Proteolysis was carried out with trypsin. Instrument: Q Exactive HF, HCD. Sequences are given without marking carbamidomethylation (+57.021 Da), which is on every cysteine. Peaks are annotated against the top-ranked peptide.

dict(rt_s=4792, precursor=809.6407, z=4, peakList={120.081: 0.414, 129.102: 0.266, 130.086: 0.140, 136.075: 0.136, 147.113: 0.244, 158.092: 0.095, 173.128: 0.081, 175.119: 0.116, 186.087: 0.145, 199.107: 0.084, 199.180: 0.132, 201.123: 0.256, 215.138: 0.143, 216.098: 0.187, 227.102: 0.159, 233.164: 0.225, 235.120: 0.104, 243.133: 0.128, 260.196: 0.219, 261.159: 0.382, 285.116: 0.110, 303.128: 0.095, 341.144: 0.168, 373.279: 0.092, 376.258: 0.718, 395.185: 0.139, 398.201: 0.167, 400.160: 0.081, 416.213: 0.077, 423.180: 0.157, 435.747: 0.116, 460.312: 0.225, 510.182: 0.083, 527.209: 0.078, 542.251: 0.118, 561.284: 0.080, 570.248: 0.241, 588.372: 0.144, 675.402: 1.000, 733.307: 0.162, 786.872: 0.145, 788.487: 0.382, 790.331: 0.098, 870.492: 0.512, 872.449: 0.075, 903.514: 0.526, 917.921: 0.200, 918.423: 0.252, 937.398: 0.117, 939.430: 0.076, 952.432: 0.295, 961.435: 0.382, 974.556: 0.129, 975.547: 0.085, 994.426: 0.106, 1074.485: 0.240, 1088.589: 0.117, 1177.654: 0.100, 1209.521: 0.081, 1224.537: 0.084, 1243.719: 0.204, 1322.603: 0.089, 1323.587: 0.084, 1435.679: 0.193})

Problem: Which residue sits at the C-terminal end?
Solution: Lysine (K).

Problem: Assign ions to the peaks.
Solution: 147.113 is y1 | 260.196 is y2 | 373.279 is y3 | 460.312 is y4 | 588.372 is y5 | 675.402 is y6 | 788.487 is y7 | 903.514 is y8 | 974.556 is y9 | 1088.589 is y10 | 423.180 is b4 | 570.248 is b5 | 733.307 is b6 | 790.331 is b7 | 937.398 is b8 | 994.426 is b9 | 1209.521 is b11 | 1322.603 is b12 | 1435.679 is b13 | 786.872 is b14²⁺ | 917.921 is b16²⁺ | 961.435 is b17²⁺ | 1074.485 is b19²⁺ | 1224.537 is b22²⁺ | 129.102 is y1-H2O | 130.086 is y1-NH3 | 952.432 is b17-H2O²⁺ | 395.185 is a4 | 542.251 is a5 | 158.092 is internal NA-CO | 173.128 is internal IS-CO | 186.087 is internal NA | 199.107 is internal PE-CO | 201.123 is internal IS | 216.098 is internal SQ | 227.102 is internal PE | 235.120 is internal PH | 303.128 is internal SQS | 341.144 is internal PEN | 400.160 is internal HFD | 416.213 is internal ISQS | 527.209 is internal PENAD | 120.081 is immonium F | 136.075 is immonium Y | 918.423 is b16²⁺ isotope

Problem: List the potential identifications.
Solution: MGPHFYGFGSQLLHFDSPENADISQSLLK [firm]

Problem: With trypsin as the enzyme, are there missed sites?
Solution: No site was missed.